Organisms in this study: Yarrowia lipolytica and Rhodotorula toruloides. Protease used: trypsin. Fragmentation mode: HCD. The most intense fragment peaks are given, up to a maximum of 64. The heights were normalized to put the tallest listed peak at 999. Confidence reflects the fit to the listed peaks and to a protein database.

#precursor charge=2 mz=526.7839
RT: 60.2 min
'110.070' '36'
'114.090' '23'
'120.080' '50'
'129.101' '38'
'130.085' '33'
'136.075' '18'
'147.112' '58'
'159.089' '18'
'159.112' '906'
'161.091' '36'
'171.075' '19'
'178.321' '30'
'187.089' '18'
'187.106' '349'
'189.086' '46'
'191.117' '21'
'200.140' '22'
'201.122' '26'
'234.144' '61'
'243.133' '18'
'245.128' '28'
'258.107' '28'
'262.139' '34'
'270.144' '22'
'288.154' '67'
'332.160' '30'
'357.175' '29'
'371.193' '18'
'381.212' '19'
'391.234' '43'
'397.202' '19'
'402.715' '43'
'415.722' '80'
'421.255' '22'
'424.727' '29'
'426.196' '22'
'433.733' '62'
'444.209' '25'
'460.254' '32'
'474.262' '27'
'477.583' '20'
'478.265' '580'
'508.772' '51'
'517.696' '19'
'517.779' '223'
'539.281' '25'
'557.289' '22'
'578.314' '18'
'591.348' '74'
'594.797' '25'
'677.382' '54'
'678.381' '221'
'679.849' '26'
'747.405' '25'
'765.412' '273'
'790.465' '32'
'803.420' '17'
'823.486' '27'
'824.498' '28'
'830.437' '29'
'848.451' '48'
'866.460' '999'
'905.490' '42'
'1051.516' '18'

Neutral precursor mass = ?
Applying (m/z − 1.00728) × 2 yields 1051.553 Da.

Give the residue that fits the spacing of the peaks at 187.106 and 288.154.
Between the peaks lies a gap of 101.048, matching threonine (T), for which the residue mass is 101.048.

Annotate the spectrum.
120.080 immonium F | 129.101 y1-H2O | 130.085 y1-NH3 | 147.112 y1 | 159.112 a2 | 161.091 int TS-CO | 171.075 int TS-H2O | 187.106 b2 | 189.086 int TS | 201.122 int VT | 234.144 y2 | 245.128 int PF | 270.144 b3-H2O | 288.154 b3 | 332.160 int PFS | 357.175 b4-H2O | 381.212 y3 | 424.727 y8-H2O++ | 433.733 y8++ | 444.209 b5-H2O | 460.254 y4-H2O | 474.262 y9-H2O++ | 478.265 y4 | 517.779 p-H2O++ | 557.289 b6-H2O | 591.348 y5 | 678.381 y6 | 747.405 y7-H2O | 765.412 y7 | 848.451 y8-H2O | 866.460 y8

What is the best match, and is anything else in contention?
SVTSSIPFSK 99%

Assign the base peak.
The signal at m/z 866.460 is annotated y8: the last 8 residues (TSSIPFSK), charge 1+.

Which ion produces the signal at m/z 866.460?
The identity of the m/z 866.460 peak is y8: the last 8 residues (TSSIPFSK), charge 1+.

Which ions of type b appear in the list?
b2 and b3.

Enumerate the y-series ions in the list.
y1, y2, y3, y4, y5, y6, y7 and y8.